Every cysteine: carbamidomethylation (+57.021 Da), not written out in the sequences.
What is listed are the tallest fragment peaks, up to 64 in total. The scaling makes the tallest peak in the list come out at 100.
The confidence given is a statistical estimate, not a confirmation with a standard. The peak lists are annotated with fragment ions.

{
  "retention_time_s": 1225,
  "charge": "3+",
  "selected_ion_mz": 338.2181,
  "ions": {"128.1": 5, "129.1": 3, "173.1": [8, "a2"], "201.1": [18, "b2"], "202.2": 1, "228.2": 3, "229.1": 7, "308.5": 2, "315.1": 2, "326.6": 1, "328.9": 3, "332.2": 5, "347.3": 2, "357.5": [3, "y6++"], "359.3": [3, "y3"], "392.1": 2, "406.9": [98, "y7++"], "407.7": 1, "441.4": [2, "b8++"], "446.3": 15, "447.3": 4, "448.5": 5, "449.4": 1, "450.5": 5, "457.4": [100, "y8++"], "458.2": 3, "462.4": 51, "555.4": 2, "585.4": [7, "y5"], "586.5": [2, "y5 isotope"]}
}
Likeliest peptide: VTVKPEVKL
Confidence: 99%
Modified residues: none
Chemical formula: C47H85N11O13
Precursor error: -0.4 ppm
Explained intensity: 66%
Species: Bacillus subtilis
Measured neutral mass: 1011.632 Da
Peptide ends: one end was not made by the enzyme
Order not shown by the fragments: P5-E6, V7-K8

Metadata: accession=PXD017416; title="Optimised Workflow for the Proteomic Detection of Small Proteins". Origin (species): Bacillus subtilis subsp. subtilis str. 168. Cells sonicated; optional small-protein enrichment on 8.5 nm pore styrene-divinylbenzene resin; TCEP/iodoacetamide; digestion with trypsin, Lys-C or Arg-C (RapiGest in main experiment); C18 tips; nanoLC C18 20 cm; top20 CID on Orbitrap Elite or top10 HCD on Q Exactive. The sample: strain: 168 trp+; material: cells (intracellular proteins); extract: Lys-C digest; method: LTQ Orbitrap Elite, CID. Cleaved with trypsin. Fragmentation method: CID. Expect fragment mass errors of up to 0.5 m/z.